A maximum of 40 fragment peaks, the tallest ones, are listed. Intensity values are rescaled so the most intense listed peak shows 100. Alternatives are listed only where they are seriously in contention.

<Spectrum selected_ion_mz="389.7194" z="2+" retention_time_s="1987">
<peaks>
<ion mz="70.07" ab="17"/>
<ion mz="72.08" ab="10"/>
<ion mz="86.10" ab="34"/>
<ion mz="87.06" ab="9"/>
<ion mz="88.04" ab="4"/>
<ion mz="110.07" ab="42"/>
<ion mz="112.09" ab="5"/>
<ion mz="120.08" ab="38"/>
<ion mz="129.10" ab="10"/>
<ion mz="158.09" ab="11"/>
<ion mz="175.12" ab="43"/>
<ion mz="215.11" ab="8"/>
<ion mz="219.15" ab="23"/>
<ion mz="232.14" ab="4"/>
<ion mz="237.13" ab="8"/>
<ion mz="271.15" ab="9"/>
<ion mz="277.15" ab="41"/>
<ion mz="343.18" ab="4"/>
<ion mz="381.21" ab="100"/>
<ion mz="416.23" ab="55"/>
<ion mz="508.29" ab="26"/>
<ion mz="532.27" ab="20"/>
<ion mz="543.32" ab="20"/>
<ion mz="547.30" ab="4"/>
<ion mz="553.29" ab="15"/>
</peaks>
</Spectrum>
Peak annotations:
| m/z | ion |
|---|---|
| 175.12 | y1 +R |
| 232.14 | y2 +G |
| 508.29 | y4 +LY |
| 271.15 | b3 +GGR |
| 547.30 | b5 +LY |
| 158.09 | y1-17 |
| 215.11 | y2-17 |
| 87.06 | a2 |
| 381.21 | p-17^2+ |
| 86.10 | L/I immonium |
| 112.09 | R-17 immonium |
Assignment: GGRLYGR (prob. 0.90)
Modified residues: none | Molecular formula: C33H55N13O9 | Mass error: -0.4 ppm | Bond coverage: 3 of 6 | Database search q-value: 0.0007 | Observed mass: 777.424 Da

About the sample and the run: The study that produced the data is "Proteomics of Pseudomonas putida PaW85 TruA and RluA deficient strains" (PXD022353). Source organism: Pseudomonas putida KT2440. Recorded for this sample: strain: PaW85 (KT2440 isogenic); material: whole cells; genotype: truA deletion; medium: M9 glucose + casamino acids; time: mid-log phase. Protease for the digest: trypsin. Acquisition was done on LTQ Orbitrap XL.